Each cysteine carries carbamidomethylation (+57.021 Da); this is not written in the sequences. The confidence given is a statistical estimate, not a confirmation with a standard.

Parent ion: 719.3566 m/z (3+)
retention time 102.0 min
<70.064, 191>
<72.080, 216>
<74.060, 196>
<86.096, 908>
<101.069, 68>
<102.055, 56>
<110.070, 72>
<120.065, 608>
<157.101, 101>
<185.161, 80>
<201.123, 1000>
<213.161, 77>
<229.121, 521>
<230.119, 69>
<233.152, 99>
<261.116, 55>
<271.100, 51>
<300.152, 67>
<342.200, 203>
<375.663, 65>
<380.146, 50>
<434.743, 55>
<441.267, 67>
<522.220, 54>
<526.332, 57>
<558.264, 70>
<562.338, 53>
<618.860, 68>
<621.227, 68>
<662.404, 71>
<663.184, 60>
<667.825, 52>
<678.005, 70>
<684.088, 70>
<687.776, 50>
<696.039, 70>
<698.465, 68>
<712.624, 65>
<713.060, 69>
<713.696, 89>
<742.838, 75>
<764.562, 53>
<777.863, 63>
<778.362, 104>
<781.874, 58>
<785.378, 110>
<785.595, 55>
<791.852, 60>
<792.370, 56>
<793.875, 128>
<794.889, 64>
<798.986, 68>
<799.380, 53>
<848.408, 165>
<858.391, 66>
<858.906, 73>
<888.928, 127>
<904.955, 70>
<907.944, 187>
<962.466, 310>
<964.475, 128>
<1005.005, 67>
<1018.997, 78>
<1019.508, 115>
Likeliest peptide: DIIVEAIQHDGFSHVDFLT (confidence 85%) or something else (confidence 15%)
Mods: none; Chemical formula: C98H146N24O31; Calculated monoisotopic mass: 2155.0586 Da; Mass error: -4.9 ppm; Backbone bonds with an ion: 8 of 18; Organism: Haloferax mediterranei; Neutral mass: 2155.048 Da; Specificity: one end was not made by the enzyme; Order taken from the database: D1-I2, A6-H14, V15-D16
Marked peaks:
<70.064, 191> = unknown
<72.080, 216> = immonium V
<74.060, 196> = immonium T
<86.096, 908> = immonium L/I
<101.069, 68> = immonium Q
<102.055, 56> = y1-18
<110.070, 72> = immonium H
<120.065, 608> = y1
<157.101, 101> = unknown
<185.161, 80> = unknown
<201.123, 1000> = a2
<213.161, 77> = unknown
<229.121, 521> = b2
<230.119, 69> = unknown
<233.152, 99> = y2
<261.116, 55> = unknown
<271.100, 51> = unknown
<300.152, 67> = int(VEA)
<342.200, 203> = b3
<375.663, 65> = unknown
<380.146, 50> = unknown
<434.743, 55> = unknown
<441.267, 67> = b4
<522.220, 54> = unknown
<526.332, 57> = unknown
<558.264, 70> = unknown
<562.338, 53> = unknown
<618.860, 68> = unknown
<621.227, 68> = unknown
<662.404, 71> = unknown
<663.184, 60> = unknown
<667.825, 52> = unknown
<678.005, 70> = unknown
<684.088, 70> = unknown
<687.776, 50> = unknown
<696.039, 70> = unknown
<698.465, 68> = unknown
<712.624, 65> = unknown
<713.060, 69> = unknown
<713.696, 89> = precursor-17^3
<742.838, 75> = unknown
<764.562, 53> = unknown
<777.863, 63> = unknown
<778.362, 104> = unknown
<781.874, 58> = b14^2
<785.378, 110> = y14-17^2
<785.595, 55> = unknown
<791.852, 60> = unknown
<792.370, 56> = unknown
<793.875, 128> = y14^2
<794.889, 64> = unknown
<798.986, 68> = unknown
<799.380, 53> = unknown
<848.408, 165> = unknown
<858.391, 66> = y15^2
<858.906, 73> = unknown
<888.928, 127> = b16^2
<904.955, 70> = unknown
<907.944, 187> = y16^2
<962.466, 310> = b17^2
<964.475, 128> = y17^2
<1005.005, 67> = unknown
<1018.997, 78> = b18^2
<1019.508, 115> = b18^2 isotope

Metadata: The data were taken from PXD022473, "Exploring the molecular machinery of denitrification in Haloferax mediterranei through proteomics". The sample material stems from Haloferax mediterranei ATCC 33500. Recorded for this sample: strain: R-4 (ATCC 33500); material: membrane fraction (detergent micelles); genotype: wild type; treatment: anaerobic with 50 mM nitrate (denitrifying); time: 6 days anaerobic incubation; medium: 20% salt water with 0.5% yeast extract; extract: Triton X-100 solubilised membrane proteins; method: reversed-phase peptide LC, positive ESI QTOF, Auto MS/MS. The protease here was trypsin. Fragmented using CID.